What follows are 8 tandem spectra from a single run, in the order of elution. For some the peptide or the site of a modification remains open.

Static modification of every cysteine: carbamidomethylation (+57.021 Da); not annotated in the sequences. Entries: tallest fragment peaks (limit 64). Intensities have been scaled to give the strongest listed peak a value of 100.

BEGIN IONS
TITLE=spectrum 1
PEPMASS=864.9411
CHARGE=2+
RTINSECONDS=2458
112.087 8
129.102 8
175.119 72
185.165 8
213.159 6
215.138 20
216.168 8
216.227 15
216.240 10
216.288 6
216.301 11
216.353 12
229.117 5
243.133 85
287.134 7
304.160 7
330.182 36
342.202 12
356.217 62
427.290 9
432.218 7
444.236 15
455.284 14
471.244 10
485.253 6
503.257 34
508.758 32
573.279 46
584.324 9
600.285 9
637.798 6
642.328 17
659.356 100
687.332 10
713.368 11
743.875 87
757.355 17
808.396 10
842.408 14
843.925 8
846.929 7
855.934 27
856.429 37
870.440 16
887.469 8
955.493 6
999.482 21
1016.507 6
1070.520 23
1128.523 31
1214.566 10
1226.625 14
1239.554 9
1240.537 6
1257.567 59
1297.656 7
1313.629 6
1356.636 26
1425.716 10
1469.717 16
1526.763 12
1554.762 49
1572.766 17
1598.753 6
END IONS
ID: IQ[Deamidated]LVEEELDRAQER
Chance of being right: 0.99
Modifications: deamidation on Q2
Elemental formula: C72H121N21O28
Bond coverage: 13 of 13
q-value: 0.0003
Ion assignments: 175.12 y(1) | 304.16 y(2) | 432.22 y(3) | 503.26 y(4) | 659.36 y(5) | 887.47 y(7) | 444.24 y(7)++ | 1016.51 y(8) | 508.76 y(8)++ | 573.28 y(9)++ | 637.80 y(10)++ | 687.33 y(11)++ | 743.88 y(12)++ | 808.40 y(13)++ | 243.13 b(2) | 356.22 b(3) | 455.28 b(4) | 584.32 b(5) | 713.37 b(6) | 842.41 b(7) | 955.49 b(8) | 1070.52 b(9) | 1226.63 b(10) | 1297.66 b(11) | 1425.72 b(12) | 1554.76 b(13) | 287.13 y(2)-NH3 | 642.33 y(5)-NH3 | 757.36 y(6)-NH3 | 870.44 y(7)-NH3 | 999.48 y(8)-NH3 | 1128.52 y(9)-NH3 | 1257.57 y(10)-NH3 | 1356.64 y(11)-NH3 | 1469.72 y(12)-NH3 | 1598.75 y(13)-NH3 | 215.14 a(2) | 427.29 a(4) | 1526.76 a(13) | 855.93 prec-H2O++ | 856.43 prec-NH3++ | 185.17 int(LV-CO) | 213.16 int(LV) | 229.12 int(VE) | 342.20 int(Q[Deamidated]LV) | 471.24 int(Q[Deamidated]LVE) | 112.09 imm R-NH3

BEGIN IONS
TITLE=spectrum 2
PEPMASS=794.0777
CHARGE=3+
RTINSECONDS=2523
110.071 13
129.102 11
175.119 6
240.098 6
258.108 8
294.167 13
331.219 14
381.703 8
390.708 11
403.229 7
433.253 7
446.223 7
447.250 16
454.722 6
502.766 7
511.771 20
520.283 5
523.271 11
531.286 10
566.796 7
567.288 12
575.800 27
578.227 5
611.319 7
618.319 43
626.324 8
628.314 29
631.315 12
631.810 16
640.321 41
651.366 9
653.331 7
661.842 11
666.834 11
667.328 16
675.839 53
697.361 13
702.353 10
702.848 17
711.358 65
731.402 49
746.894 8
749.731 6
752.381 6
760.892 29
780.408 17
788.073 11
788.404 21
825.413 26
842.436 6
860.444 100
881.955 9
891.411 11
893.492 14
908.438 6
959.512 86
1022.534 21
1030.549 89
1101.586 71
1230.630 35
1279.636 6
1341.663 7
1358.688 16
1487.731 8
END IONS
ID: LALCGCKGPLSQEALM[Oxidation]ELFPK selected as M+2
Chance of being right: 0.25
Ion assignments: 780.41 y(6) | 390.71 y(6)++ | 893.49 y(7) | 447.25 y(7)++ | 611.32 y(10)++ | 381.70 y(6)-H2O++

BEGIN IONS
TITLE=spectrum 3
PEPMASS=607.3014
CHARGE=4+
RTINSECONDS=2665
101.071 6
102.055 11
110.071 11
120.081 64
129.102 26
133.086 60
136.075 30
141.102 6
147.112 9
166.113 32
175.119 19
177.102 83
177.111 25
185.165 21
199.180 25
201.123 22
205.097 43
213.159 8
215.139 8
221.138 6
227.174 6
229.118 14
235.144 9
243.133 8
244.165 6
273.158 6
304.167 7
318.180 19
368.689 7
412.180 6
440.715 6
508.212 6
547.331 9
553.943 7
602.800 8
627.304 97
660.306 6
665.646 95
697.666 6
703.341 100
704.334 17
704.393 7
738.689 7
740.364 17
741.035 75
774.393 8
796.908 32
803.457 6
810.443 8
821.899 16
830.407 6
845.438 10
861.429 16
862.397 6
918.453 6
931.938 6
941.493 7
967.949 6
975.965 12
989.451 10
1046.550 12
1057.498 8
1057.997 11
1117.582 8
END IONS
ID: GFLIDGYPREVQQGEEFERR selected as M+1
Chance of being right: 0.85
Modifications: none
Elemental formula: C107H161N31O34
Bond coverage: 9 of 19
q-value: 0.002
Ion assignments: 175.12 y(1) | 166.11 y(2)++ | 304.17 y(4)++ | 368.69 y(5)++ | 830.41 y(13)++ | 553.94 y(13)+++ | 627.30 y(15)+++ | 665.65 y(16)+++ | 703.34 y(17)+++ | 741.04 y(18)+++ | 205.10 b(2) | 318.18 b(3) | 821.90 y(13)-NH3++ | 931.94 y(15)-NH3++ | 989.45 y(16)-NH3++ | 177.10 a(2) | 199.18 int(LI-CO) | 201.12 int(ID-CO) | 227.17 int(LI) | 229.12 int(ID) | 101.07 imm Q | 102.06 imm E | 120.08 imm F | 136.08 imm Y

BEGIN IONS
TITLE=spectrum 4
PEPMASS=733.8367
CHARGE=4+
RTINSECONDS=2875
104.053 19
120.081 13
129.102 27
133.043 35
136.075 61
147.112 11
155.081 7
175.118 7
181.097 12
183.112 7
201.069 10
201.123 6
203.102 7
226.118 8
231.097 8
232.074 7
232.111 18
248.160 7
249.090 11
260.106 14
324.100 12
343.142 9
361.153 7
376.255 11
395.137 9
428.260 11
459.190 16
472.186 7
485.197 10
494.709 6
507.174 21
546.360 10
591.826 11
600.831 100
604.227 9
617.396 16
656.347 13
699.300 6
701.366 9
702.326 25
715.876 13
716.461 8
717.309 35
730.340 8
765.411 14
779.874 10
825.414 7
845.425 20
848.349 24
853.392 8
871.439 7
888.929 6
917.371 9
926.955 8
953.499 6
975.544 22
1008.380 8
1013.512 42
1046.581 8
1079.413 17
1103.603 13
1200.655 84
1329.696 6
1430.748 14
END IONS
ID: M[Oxidation]TEEPLMCAYCVTEPGAGSDVAGIKTK selected as M+1
Chance of being right: 0.99
Modifications: oxidation on M1
Elemental formula: C122H199N31O44S4
Bond coverage: 21 of 26
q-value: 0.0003
Ion assignments: 147.11 y(1) | 248.16 y(2) | 376.26 y(3) | 546.36 y(5) | 617.40 y(6) | 716.46 y(7) | 975.54 y(10) | 1046.58 y(11) | 1103.60 y(12) | 1200.66 y(13) | 600.83 y(13)++ | 1329.70 y(14) | 1430.75 y(15) | 715.88 y(15)++ | 765.41 y(16)++ | 845.43 y(17)++ | 926.96 y(18)++ | 249.09 b(2) | 507.17 b(4) | 604.23 b(5) | 717.31 b(6) | 848.35 b(7) | 1008.38 b(8) | 1079.41 b(9) | 129.10 y(1)-H2O | 591.83 y(13)-H2O++ | 656.35 y(14)-H2O++ | 699.30 b(6)-H2O | 155.08 int(PG) | 183.11 int(VT-H2O) | 201.12 int(VT) | 203.10 int(TE-CO) | 226.12 int(PGA) | 231.10 int(TE) | 232.07 int(CA) | 232.11 int(CV-CO) | 260.11 int(CV) | 324.10 int(YC) | 343.14 int(CVT-H2O) | 361.15 int(CVT) | 395.14 int(CAY) | 485.20 int(PGAGSD) | 104.05 imm M | 133.04 imm C(cam) | 136.08 imm Y

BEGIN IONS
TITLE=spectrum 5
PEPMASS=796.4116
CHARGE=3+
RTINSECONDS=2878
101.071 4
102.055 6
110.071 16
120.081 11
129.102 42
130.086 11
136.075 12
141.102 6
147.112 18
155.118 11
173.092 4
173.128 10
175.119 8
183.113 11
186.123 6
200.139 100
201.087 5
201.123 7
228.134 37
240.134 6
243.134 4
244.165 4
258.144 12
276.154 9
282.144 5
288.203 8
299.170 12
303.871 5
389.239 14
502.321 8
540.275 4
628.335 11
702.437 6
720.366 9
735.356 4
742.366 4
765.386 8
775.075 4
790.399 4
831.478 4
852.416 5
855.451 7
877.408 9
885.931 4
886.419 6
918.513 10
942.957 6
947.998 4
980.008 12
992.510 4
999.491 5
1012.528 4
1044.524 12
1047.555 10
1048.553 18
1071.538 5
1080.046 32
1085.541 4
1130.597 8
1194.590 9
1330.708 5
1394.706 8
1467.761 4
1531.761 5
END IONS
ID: NIAEGKEIHSLM[Oxidation]ESESLLLEK selected as M+1
Chance of being right: 0.99
Modifications: oxidation on M12
Elemental formula: C102H172N26O37S
Bond coverage: 17 of 20
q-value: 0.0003
Ion assignments: 147.11 y(1) | 276.15 y(2) | 389.24 y(3) | 502.32 y(4) | 702.44 y(6) | 831.48 y(7) | 918.51 y(8) | 1047.56 y(9) | 1194.59 y(10) | 1394.71 y(12) | 1531.76 y(13) | 980.01 y(17)++ | 1044.52 y(18)++ | 1080.05 y(19)++ | 720.37 y(19)+++ | 228.13 b(2) | 299.17 b(3) | 742.37 b(7) | 855.45 b(8) | 992.51 b(9) | 540.28 b(10)++ | 886.42 b(16)++ | 942.96 b(17)++ | 999.49 b(18)++ | 129.10 y(1)-H2O | 130.09 y(1)-NH3 | 258.14 y(2)-H2O | 1130.60 y(10)-CH4SO | 1330.71 y(12)-CH4SO | 1467.76 y(13)-CH4SO | 1012.53 y(18)-CH4SO++ | 1071.54 y(19)-NH3++ | 282.14 b(3)-NH3 | 877.41 b(16)-H2O++ | 200.14 a(2) | 790.40 prec-NH3+++ | 173.09 int(AE-CO) | 173.13 int(SL-CO) | 183.11 int(SL-H2O) | 186.12 int(GK) | 201.09 int(AE) | 201.12 int(SL) | 243.13 int(EI) | 102.06 imm E | 110.07 imm H | 1048.55 y(9) iso1

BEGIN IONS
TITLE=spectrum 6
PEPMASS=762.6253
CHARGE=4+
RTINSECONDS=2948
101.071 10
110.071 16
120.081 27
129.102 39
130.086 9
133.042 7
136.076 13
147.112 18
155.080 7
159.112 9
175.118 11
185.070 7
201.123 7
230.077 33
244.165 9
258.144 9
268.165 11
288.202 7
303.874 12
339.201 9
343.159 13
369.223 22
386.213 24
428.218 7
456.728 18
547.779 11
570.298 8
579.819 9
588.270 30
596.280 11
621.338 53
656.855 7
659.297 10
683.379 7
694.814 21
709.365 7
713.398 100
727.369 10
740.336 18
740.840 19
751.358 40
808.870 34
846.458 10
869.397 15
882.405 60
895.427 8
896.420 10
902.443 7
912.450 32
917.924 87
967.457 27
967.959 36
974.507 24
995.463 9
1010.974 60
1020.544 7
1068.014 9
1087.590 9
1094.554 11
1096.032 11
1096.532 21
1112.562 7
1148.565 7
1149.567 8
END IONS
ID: DNIKAGQQGLSVAFDLATHRGYDSDNPR selected as M+2
Chance of being right: 0.99
Modifications: none
Elemental formula: C129H201N41O45
Bond coverage: 16 of 27
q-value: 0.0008
Ion assignments: 175.12 y(1) | 386.21 y(3) | 588.27 y(5) | 659.30 y(11)++ | 694.81 y(12)++ | 751.36 y(13)++ | 808.87 y(14)++ | 882.41 y(15)++ | 917.92 y(16)++ | 967.46 y(17)++ | 1010.97 y(18)++ | 1096.03 y(20)++ | 230.08 b(2) | 343.16 b(3) | 727.37 b(7) | 428.22 b(8)++ | 912.45 b(9) | 456.73 b(9)++ | 1112.56 b(11) | 709.37 b(7)-H2O | 895.43 b(9)-NH3 | 1094.55 b(11)-H2O | 547.78 b(11)-H2O++ | 201.12 int(LS) | 258.14 int(GLS) | 101.07 imm Q | 110.07 imm H | 120.08 imm F | 136.08 imm Y | 967.96 y(17)++ iso1 | 1096.53 y(20)++ iso1

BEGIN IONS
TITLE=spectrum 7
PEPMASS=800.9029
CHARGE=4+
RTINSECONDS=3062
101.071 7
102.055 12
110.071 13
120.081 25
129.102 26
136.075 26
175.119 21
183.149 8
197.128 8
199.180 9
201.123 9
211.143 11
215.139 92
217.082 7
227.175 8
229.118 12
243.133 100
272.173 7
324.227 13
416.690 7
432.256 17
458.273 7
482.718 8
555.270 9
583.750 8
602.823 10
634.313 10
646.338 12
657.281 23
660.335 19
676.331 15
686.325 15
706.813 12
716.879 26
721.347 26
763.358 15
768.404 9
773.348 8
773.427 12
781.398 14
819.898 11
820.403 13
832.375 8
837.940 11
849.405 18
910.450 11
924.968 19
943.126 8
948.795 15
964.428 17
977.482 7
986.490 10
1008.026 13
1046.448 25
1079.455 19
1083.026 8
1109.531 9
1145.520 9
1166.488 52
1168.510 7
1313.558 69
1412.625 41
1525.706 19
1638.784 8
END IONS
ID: LEIDTSAQNKHNPLLIVFSDDQSSDKER selected as M+1
Chance of being right: 0.99
Modifications: none
Elemental formula: C136H219N39O50
Bond coverage: 16 of 27
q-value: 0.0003
Ion assignments: 175.12 y(1) | 432.26 y(3) | 634.31 y(5) | 721.35 y(6) | 849.41 y(7) | 964.43 y(8) | 482.72 y(8)++ | 1079.46 y(9) | 1166.49 y(10) | 583.75 y(10)++ | 1313.56 y(11) | 657.28 y(11)++ | 1412.63 y(12) | 706.81 y(12)++ | 1525.71 y(13) | 763.36 y(13)++ | 1638.78 y(14) | 819.90 y(14)++ | 924.97 y(16)++ | 910.45 y(24)+++ | 948.80 y(25)+++ | 986.49 y(26)+++ | 243.13 b(2) | 676.33 b(12)++ | 781.40 b(14)++ | 837.94 b(15)++ | 832.38 y(7)-NH3 | 416.69 y(7)-NH3++ | 215.14 a(2) | 183.15 int(PL-CO) | 199.18 int(LL-CO) | 201.12 int(ID-CO) | 211.14 int(PL) | 217.08 int(DT) | 227.18 int(LL) | 229.12 int(ID) | 324.23 int(PLL) | 101.07 imm Q | 102.06 imm E | 110.07 imm H | 120.08 imm F | 820.40 y(14)++ iso1

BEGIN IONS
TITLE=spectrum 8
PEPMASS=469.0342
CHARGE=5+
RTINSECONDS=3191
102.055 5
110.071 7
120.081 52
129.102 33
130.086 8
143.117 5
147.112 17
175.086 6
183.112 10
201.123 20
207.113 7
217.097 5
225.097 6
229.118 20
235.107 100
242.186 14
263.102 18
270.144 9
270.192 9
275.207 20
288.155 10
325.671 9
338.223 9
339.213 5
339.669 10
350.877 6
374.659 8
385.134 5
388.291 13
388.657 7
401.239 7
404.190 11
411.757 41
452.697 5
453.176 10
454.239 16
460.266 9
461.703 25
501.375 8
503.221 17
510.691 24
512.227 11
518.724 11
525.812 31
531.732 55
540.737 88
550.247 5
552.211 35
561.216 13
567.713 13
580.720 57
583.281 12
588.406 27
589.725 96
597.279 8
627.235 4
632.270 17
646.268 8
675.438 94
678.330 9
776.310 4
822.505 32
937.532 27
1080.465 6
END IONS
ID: RIS[Phospho]DSHEDTGILDFSSLLKK
Chance of being right: 0.95
Modifications: phosphorylation on S3
Elemental formula: C98H162N27O37P
Bond coverage: 16 of 19
Ion assignments: 147.11 y(1) | 275.21 y(2) | 388.29 y(3) | 501.38 y(4) | 588.41 y(5) | 675.44 y(6) | 338.22 y(6)++ | 822.51 y(7) | 411.76 y(7)++ | 937.53 y(8) | 525.81 y(9)++ | 350.88 y(9)+++ | 270.19 b(2) | 552.21 b(4) | 776.31 b(6) | 388.66 b(6)++ | 453.18 b(7)++ | 510.69 b(8)++ | 561.22 b(9)++ | 589.73 b(10)++ | 646.27 b(11)++ | 129.10 y(1)-H2O | 130.09 y(1)-NH3 | 460.27 y(8)-H2O++ | 339.21 b(3)-H3PO4 | 454.24 b(4)-H3PO4 | 678.33 b(6)-H3PO4 | 339.67 b(6)-H3PO4++ | 404.19 b(7)-H3PO4++ | 461.70 b(8)-H3PO4++ | 512.23 b(9)-H3PO4++ | 1080.47 b(10)-H3PO4 | 540.74 b(10)-H3PO4++ | 580.72 b(10)-H2O++ | 597.28 b(11)-H3PO4++ | 183.11 int(SL-H2O) | 201.12 int(SL) | 207.11 int(FS-CO) | 217.10 int(FS-H2O) | 225.10 int(SH) | 229.12 int(LD) | 235.11 int(FS) | 242.19 int(LK) | 263.10 int(DF) | 270.14 int(SSL-H2O) | 288.16 int(SSL) | 401.24 int(SSLL) | 102.06 imm E | 110.07 imm H | 120.08 imm F

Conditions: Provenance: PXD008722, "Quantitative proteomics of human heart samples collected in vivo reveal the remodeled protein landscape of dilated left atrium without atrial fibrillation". The sample is from Homo sapiens. The sample: material: right atrium biopsy; clinical group: mitral valve regurgitation; fraction: 12. The digest was prepared with trypsin. Note that the data were acquired on Q Exactive with HCD fragmentation.